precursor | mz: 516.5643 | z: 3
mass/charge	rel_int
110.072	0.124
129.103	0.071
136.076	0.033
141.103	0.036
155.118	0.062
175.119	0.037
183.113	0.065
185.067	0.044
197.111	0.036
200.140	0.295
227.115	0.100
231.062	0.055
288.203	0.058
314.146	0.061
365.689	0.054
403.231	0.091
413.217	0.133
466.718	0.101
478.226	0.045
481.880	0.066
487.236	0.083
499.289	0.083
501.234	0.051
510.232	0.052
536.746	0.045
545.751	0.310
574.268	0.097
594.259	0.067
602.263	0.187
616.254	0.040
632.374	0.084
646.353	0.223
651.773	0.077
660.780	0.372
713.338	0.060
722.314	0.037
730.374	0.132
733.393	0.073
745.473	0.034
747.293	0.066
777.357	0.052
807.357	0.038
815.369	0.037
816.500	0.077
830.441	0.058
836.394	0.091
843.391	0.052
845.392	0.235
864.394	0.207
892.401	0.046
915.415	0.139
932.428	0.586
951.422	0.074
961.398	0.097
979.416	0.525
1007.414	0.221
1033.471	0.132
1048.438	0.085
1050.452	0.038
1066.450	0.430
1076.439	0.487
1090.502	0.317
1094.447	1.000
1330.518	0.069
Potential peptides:
1. NIDDGTSDRPYSHA (confidence 0.99)
Modified residues: none; Calculated monoisotopic mass: 1546.6648 Da; Error: +4.0 ppm; Explained intensity: 38%; Bond coverage: 9 of 13; Protein match: Large ribosomal subunit protein eL27 (Rpl27, P61358); Protein positions: 28-41; Organism: Mus musculus; Order not shown by the fragments: N1-I2, P10-Y11, H13-A14
Peak labels: 110.072 (Imm-H), 136.076 (Imm-Y), 200.140 (a2), 227.115 (y2), 314.146 (y3), 365.689 (y6²⁺), 466.718 (y8²⁺), 536.746 (y10-H2O²⁺), 545.751 (y10²⁺), 574.268 (y5), 594.259 (y11-H2O²⁺), 616.254 (b6), 651.773 (y12-H2O²⁺), 660.780 (y12²⁺), 713.338 (y6-NH3), 730.374 (y6), 845.392 (y7), 915.415 (y8-NH3), 932.428 (y8), 1033.471 (y9), 1090.502 (y10)

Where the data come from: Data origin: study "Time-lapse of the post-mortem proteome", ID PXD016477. Derived from Mus musculus. This study follows the proteome of the mouse mandible (dentary) through post-mortem time to see which cellular pathways persist or change after death. Dentaries from adult male mice kept at 21 °C after death were collected at 1, 3, 6, 24, 96, 168 and 720 h post-mortem, with three or four dentaries per time point, and compared by label-free spectral counting. Dentaries cleaned, crushed, HCl-demineralised; pellet resuspended in ammonium bicarbonate/DTT/urea, trypsin digested; nano-LC C18 120 min gradient on Q Exactive, DDA top-10, label-free spectral counting. The sample: strain: CBB6F1; material: mandible (dentary); genotype: wild type; treatment: post-mortem at 21 °C; time: 24 h post-mortem. The digestion used trypsin. MS instrument: Q Exactive.